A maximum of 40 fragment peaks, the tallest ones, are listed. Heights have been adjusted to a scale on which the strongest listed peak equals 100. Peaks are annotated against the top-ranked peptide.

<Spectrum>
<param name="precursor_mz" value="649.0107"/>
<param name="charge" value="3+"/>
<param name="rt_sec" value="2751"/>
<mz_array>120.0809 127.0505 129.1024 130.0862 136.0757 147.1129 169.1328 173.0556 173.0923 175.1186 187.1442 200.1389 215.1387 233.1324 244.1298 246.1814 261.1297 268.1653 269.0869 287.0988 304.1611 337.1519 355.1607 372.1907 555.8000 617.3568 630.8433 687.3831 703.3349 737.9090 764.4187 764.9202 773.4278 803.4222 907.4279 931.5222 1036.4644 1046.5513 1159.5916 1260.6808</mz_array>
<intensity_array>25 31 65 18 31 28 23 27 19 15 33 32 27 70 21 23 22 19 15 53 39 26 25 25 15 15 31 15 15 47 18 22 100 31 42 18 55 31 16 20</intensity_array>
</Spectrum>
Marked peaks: {"129.1024": "y1-H2O", "130.0862": "y1-NH3", "147.1129": "y1", "173.0556": "b2", "173.0923": "internal AT", "187.1442": "internal TL-CO", "200.1389": "internal KA", "215.1387": "internal TL", "244.1298": "internal DK", "246.1814": "y2", "269.0869": "b3-H2O", "287.0988": "b3", "372.1907": "internal ENK", "617.3568": "y5", "630.8433": "y11++", "687.3831": "y12++", "737.9090": "y13++", "764.4187": "y14-H2O++", "764.9202": "y14-NH3++", "773.4278": "y14++", "803.4222": "y7", "931.5222": "y8", "1046.5513": "y9", "1260.6808": "y11"}
Leading candidate: GDNIATLTLDKADENKVK
Assignment confidence: 0.99
PTMs: none
Molecular formula: C82H141N23O31
Monoisotopic mass: 1944.0164 Da
Precursor mass error: -3.1 ppm
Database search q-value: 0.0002
Protein match: serine-type D-Ala-D-Ala carboxypeptidase (dacF, Q18BF4)
Protein positions: 291-308
Organism: Clostridioides difficile
Neutral mass: 1944.010 Da
Order not fixed by the main ion series: G1-D2, T8-L9, A12-D13, E14-K16

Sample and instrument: Taxon: Clostridioides difficile 630. Sample conditions: strain: 630; material: spores; extract: total spore proteins, urea 8 M. The protease used was trypsin. Spectra were acquired by HCD fragmentation; the instrument was Q Exactive HF.